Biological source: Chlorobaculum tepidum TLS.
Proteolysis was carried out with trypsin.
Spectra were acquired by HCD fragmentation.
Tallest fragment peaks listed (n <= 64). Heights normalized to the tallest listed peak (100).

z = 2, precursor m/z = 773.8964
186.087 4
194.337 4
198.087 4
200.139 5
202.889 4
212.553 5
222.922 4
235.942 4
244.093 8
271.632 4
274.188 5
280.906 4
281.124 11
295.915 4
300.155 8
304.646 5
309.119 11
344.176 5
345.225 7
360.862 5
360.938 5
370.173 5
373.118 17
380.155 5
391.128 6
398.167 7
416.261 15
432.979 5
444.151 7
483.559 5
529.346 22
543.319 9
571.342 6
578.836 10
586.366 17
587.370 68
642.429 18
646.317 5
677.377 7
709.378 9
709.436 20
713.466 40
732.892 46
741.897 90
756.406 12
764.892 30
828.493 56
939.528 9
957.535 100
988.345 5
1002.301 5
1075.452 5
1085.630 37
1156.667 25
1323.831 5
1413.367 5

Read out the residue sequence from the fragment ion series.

Precursor record: m/z 773.8964 | charge 2+ | neutral mass 1545.778 Da.

Reading from the C-terminal end, the y series starts at water plus a proton (19.018):
y2 274.188: +255.170 = a mass that would fit R + V
y3 345.225: +71.037 = A
y4 416.261: +71.036 = A
y5 529.346: +113.085 = L/I
y6 642.429: +113.083 = L/I
y7 713.466: +71.037 = A
y8 828.493: +115.027 = D
y9 957.535: +129.042 = E
y10 1085.630: +128.095 = K
y11 1156.667: +71.037 = A
Beyond the last y ion, up to the whole peptide (MH+): 390.12 = a gap (residues unknown)

b series (read from the N-terminus; start 1.007, a proton):
b? 244.093: +243.086 = a mass that would fit D + Q, or E + N, or G + W
b? 391.128: +147.035 = M(+15.99)

Sequence with mass gaps: <243.086>M[Oxidation]AKEDALLAA<255.170>. Leu and Ile weigh the same, so both are written L.

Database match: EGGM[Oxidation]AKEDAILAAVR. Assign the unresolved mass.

243.086 Da is EGG, whose residues add up to 243.086.
255.170 Da is VR, whose residues add up to 255.170.
The whole peptide comes to 1545.782 Da, against 1545.778 measured.

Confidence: very strong
What each peak is: internal AK (200.139); b3 (244.093); y2 (274.188); internal DAI (300.155); y3 (345.225); b4-18 (373.118); b4 (391.128); b5-64 (398.167); y4 (416.261); b5-18 (444.151); y5 (529.346); y10^2 (543.319); y11^2 (578.836); y6 (642.429); y14-64^2 (677.377); y14^2 (709.378); y7 (713.466); p-64^2 (741.897); p-18^2 (764.892); y8 (828.493); y9-18 (939.528); y9 (957.535); y10 (1085.630); y11 (1156.667)